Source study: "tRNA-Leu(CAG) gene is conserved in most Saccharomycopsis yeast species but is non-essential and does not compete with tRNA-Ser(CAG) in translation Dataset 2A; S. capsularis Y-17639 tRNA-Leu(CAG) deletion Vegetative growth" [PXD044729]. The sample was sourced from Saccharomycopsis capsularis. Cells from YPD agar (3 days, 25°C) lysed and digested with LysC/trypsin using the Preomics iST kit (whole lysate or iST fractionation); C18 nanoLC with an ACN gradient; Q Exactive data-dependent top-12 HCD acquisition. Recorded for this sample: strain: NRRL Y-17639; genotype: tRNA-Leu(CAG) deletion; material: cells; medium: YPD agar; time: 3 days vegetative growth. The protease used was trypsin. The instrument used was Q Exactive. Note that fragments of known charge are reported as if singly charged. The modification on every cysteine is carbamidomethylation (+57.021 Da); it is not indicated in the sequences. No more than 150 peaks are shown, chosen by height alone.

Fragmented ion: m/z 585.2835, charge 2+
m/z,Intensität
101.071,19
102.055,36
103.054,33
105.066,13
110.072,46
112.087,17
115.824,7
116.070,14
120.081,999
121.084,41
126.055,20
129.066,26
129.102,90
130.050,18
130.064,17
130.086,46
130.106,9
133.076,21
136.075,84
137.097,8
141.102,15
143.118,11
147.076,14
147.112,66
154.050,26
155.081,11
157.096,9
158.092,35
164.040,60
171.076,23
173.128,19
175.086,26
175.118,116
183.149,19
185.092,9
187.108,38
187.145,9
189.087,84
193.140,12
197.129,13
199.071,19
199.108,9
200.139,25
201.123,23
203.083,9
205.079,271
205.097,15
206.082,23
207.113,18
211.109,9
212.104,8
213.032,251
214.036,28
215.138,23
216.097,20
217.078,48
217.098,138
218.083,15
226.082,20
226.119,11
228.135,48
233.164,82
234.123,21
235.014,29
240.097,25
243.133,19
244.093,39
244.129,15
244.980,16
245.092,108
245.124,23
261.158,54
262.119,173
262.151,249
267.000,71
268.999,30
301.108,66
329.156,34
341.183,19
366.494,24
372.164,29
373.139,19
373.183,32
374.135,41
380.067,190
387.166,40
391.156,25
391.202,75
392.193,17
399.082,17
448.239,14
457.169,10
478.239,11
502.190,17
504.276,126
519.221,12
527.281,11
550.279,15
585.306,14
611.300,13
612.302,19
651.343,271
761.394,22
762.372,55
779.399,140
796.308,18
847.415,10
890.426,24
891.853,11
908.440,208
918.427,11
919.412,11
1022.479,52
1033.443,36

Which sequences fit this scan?
FNEQFIESR (confidence 99%)

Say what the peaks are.
101.07 [imm. Q]; 102.06 [imm. E]; 112.09 [imm. R-NH3]; 120.08 [imm. F]; 121.08 [imm. F 13C]; 158.09 [y1-NH3+]; 175.12 [y1+]; 215.14 [int IE-CO]; 216.10 [int NE-CO]; 226.08 [int NE-H2O]; 233.16 [int FI-CO]; 234.12 [a2+]; 243.13 [int IE]; 244.09 [int NE]; 244.13 [y4-NH3++]; 245.09 [b2-NH3+]; 245.12 [y2-NH3+]; 261.16 [int FI]; 262.12 [b2+]; 262.15 [y2+]; 373.18 [y3-H2O+]; 374.14 [b3-NH3+]; 391.16 [b3+]; 502.19 [b4-NH3+]; 504.28 [y4+]; 519.22 [b4+]; 651.34 [y5+]; 761.39 [y6-H2O+]; 762.37 [y6-NH3+]; 779.40 [y6+]; 890.43 [y7-H2O+]; 908.44 [y7+]; 1022.48 [y8+]